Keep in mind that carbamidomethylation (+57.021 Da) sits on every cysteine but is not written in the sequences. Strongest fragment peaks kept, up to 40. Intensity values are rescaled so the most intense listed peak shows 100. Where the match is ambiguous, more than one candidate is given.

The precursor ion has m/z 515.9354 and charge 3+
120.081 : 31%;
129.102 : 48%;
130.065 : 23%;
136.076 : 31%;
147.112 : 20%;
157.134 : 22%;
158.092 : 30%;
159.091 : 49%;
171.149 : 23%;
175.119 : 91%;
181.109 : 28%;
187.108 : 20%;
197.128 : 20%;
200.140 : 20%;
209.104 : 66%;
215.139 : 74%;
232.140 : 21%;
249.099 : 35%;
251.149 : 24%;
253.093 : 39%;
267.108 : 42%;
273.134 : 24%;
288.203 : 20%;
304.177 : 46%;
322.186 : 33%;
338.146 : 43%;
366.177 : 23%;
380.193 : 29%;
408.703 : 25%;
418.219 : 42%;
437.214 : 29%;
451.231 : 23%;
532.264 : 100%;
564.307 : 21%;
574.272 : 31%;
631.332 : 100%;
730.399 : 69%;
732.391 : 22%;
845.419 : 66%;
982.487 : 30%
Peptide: LEHALHDVVNWGR
Probability: 99%
Runners-up: nothing close
PTMs: none
Molecular formula: C69H104N22O19
Backbone bonds with an ion: 10 of 12
Taxon: Proteus mirabilis
Stretches of unproven order: L1-H3
Ion assignments:
y1-NH3 158.09
immonium W 159.09
y1 175.12
internal-HA-CO 181.11
internal-HA 209.10
a2 215.14
y2 232.14
internal-EH-H2O 249.10
internal-LH 251.15
internal-HD 253.09
internal-EH 267.11
internal-HAL 322.19
internal-EHA 338.15
internal-LHD 366.18
b3 380.19
b7²⁺ 408.70
y3 418.22
internal-ALHD 437.21
b4 451.23
y4 532.26
b5 564.31
y5 631.33
y6 730.40
y7 845.42
y8 982.49

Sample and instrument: Species listed for the study: Candida albicans and Proteus mirabilis HI4320. Protease: trypsin. Instrument of acquisition: Q Exactive HF.